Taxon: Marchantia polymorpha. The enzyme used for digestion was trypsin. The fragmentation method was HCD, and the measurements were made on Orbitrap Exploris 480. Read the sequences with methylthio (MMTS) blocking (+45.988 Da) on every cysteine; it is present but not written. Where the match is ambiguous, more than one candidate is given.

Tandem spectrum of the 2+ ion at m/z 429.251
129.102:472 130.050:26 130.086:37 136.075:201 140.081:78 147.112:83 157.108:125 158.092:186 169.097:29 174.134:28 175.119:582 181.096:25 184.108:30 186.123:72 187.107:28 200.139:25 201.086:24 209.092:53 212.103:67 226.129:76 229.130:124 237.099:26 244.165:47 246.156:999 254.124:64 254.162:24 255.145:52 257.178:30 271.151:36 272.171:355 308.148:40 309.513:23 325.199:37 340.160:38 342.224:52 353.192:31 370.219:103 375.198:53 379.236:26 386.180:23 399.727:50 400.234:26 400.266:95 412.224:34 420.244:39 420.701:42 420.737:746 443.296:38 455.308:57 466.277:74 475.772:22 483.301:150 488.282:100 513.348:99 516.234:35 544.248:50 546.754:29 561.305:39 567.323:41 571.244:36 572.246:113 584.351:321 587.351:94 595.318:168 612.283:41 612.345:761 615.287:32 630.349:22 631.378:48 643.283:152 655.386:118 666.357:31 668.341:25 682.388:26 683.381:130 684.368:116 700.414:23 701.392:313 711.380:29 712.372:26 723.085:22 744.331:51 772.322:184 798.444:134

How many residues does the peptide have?
7 residues long.

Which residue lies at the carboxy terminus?
Arginine, written R.

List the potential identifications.
RNVLEAR
Match probability: 0.99

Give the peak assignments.
- y1-H2O, 157.108
- y1-NH3, 158.092
- y1, 175.119
- int(EA), 201.086
- y2-NH3, 229.130
- y2, 246.156
- b2-NH3, 254.124
- b2, 271.151
- a3, 342.224
- b3-NH3, 353.192
- b3, 370.219
- y3, 375.198
- precursor-H2O(2+), 420.244
- precursor-NH3(2+), 420.737
- a4, 455.308
- b4-NH3, 466.277
- b4, 483.301
- y4, 488.282
- a5, 584.351
- y5, 587.351
- b5-NH3, 595.318
- b5, 612.345
- a6, 655.386
- b6-NH3, 666.357
- b6, 683.381
- y6-NH3, 684.368
- y6, 701.392